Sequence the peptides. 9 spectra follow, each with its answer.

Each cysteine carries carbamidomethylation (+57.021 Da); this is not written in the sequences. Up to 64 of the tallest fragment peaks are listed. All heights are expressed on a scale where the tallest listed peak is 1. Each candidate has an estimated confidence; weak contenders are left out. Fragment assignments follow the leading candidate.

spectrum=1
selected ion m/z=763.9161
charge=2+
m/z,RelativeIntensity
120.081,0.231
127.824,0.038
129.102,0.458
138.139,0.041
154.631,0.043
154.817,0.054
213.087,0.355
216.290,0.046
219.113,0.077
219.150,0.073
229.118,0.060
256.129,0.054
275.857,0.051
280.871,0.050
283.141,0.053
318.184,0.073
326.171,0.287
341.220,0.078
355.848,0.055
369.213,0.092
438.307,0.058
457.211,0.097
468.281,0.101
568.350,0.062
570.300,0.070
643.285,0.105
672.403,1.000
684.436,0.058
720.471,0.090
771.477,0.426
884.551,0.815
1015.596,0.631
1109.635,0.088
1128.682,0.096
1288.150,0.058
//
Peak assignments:
672.403  y6
884.551  y8
1015.596  y9
771.477  y7
213.087  internal DP
326.171  internal PDL
643.285  b6
457.211  internal PDLM
1128.682  y10
570.300  internal PDLML
229.118  internal DL
256.129  a3
Leading candidate: ADPDLMLVPTLVSR - probable

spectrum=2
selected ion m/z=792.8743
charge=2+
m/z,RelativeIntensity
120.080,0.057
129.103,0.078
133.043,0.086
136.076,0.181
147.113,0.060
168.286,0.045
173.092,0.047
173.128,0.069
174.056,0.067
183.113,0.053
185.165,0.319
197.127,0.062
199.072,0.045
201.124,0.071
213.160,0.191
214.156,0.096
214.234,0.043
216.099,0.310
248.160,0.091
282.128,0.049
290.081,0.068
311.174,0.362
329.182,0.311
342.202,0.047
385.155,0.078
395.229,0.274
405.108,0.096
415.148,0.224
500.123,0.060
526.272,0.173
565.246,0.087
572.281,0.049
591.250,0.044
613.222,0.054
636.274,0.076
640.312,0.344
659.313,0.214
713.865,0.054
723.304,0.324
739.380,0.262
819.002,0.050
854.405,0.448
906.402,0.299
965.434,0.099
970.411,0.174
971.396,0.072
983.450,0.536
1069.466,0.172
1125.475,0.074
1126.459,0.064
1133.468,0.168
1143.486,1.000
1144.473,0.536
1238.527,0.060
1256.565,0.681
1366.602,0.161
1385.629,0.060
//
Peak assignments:
1143.486  y9
1256.565  y10
983.450  y8
854.405  y7
311.174  b3-H2O
640.312  y5
329.182  b3
216.099  internal SQ
395.229  y3
739.380  y6
526.272  y4
1366.602  y11-H2O
965.434  y8-H2O
405.108  internal CED
248.160  y2
133.043  imm(C(cam))
129.103  y1-H2O
1125.475  y9-H2O
201.124  b2
173.128  a2
290.081  internal CE
1126.459  y9-NH3
147.113  y1
120.080  imm(F)
183.113  b2-H2O
Leading candidate: LSQLCEDVNMFTK - secure

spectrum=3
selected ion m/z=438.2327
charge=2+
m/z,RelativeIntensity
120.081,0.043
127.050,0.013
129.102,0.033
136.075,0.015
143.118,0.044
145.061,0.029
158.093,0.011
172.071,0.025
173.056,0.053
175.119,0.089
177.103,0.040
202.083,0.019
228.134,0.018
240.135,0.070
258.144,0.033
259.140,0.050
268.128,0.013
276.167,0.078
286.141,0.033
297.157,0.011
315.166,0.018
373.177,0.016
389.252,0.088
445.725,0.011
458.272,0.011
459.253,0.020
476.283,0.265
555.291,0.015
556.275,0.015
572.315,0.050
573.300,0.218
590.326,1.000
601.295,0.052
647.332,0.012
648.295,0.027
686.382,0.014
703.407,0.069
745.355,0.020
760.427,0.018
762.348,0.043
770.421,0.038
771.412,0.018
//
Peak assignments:
590.326  y5
476.283  y4
573.300  y5-NH3
175.119  y1
389.252  y3
276.167  y2
703.407  y6
173.056  b2
572.315  y5-H2O
259.140  y2-NH3
286.141  b3
258.144  a3
145.061  a2
459.253  y4-NH3
202.083  internal NS
760.427  y7
228.134  internal IN
315.166  internal INS
686.382  y6-NH3
268.128  b3-H2O
158.093  y1-NH3
297.157  internal INS-H2O
458.272  y4-H2O
Leading candidate: DGINSLTR - secure

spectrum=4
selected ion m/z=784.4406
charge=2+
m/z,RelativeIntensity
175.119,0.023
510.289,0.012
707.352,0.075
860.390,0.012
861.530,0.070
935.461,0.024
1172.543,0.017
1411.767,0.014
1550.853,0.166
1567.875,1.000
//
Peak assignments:
1567.875  precursor
707.352  y7
861.530  b7
935.461  y9
175.119  y1
1411.767  y13
Leading candidate: RLLHIIDSGIGMSR - probable

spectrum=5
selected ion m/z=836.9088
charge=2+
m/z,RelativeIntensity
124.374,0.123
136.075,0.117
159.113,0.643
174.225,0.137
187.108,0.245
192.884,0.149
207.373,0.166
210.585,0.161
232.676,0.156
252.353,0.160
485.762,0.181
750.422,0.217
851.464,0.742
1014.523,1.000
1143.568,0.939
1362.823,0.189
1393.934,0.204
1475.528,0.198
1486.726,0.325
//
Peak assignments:
1014.523  y8
1143.568  y9
851.464  y7
159.113  a2
1486.726  y12
187.108  b2
750.422  y6
136.075  imm(Y)
Leading candidate: SVEDVEYTSFLIDR - probable

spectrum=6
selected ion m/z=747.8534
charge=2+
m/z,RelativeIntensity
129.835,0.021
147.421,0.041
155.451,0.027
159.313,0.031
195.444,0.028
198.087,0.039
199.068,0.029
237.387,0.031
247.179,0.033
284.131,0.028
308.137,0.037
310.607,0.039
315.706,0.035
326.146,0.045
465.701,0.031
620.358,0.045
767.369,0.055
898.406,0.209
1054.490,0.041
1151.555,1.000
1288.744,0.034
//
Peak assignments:
1151.555  y10
898.406  y7
767.369  y6
326.146  b3-H2O
1054.490  y9
198.087  b2-H2O
199.068  b2-NH3
Leading candidate: QSQPGVMYQEATR - probable

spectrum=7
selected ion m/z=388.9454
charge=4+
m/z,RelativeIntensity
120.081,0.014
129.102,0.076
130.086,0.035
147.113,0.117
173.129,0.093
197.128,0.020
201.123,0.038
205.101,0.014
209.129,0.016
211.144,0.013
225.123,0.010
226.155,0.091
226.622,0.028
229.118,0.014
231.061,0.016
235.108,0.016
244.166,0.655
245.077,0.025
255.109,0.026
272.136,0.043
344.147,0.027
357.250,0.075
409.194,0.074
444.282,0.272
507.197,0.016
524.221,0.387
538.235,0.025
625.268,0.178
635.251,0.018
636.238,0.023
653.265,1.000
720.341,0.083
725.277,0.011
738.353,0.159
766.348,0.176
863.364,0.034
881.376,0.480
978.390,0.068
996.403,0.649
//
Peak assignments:
653.265  b5
244.166  y2
996.403  b8
881.376  b7
524.221  b4
444.282  y4
625.268  a5
766.348  b6
738.353  a6
147.113  y1
173.129  internal IS-CO
226.155  y2-H2O
129.102  y1-H2O
357.250  y3
409.194  b3
978.390  b8-H2O
272.136  b2
201.123  internal IS
130.086  y1-NH3
863.364  b7-H2O
344.147  internal IDD
255.109  b2-NH3
245.077  internal DE
538.235  internal RHDE
636.238  b5-NH3
635.251  b5-H2O
507.197  b4-NH3
231.061  internal DD
205.101  b3++
229.118  internal ID
211.144  internal LP
Leading candidate: DRHDEIDDISLPK - secure

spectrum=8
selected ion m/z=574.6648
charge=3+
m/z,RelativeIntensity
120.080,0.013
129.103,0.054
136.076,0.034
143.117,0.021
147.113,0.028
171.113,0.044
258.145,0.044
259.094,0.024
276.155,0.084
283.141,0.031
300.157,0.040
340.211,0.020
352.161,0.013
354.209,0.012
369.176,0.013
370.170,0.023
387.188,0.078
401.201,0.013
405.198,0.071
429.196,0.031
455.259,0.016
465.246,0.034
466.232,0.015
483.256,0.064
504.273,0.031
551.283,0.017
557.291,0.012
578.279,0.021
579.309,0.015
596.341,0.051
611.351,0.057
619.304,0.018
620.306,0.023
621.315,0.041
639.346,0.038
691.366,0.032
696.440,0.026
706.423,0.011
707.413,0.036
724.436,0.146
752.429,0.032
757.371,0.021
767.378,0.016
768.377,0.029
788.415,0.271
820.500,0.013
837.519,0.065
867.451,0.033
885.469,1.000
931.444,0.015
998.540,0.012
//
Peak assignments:
885.469  y8
788.415  y7
724.436  b7
837.519  b8
483.256  internal PANSL
611.351  b6
129.103  y1-H2O
596.341  internal PANSLI
707.413  b7-NH3
867.451  y8-H2O
691.366  y6
283.141  internal PAN
147.113  y1
696.440  a7
370.170  internal PANS
578.279  y5
551.283  internal PPLNE
820.500  b8-NH3
354.209  b7-NH3++
706.423  b7-H2O
Leading candidate: IKPANSLIPPLNETSK - probable

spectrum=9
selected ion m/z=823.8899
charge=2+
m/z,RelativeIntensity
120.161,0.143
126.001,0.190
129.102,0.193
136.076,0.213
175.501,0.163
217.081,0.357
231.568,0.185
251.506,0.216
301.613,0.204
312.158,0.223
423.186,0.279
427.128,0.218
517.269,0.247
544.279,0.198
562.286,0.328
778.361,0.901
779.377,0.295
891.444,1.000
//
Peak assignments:
891.444  y8
778.361  y7
217.081  internal SE
562.286  y5
423.186  b4-H2O
312.158  b3
544.279  y5-H2O
129.102  y1-H2O
Leading candidate: [Gln->pyro-Glu]-QLSESDIISEGKDDK - probable

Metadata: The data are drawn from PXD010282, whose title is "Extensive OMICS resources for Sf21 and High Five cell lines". Organisms in this study: Spodoptera frugiperda and Trichoplusia ni. Peptides were generated by digestion with trypsin. Processing: isotope clusters collapsed and converted to charge 1; other peaks left as measured.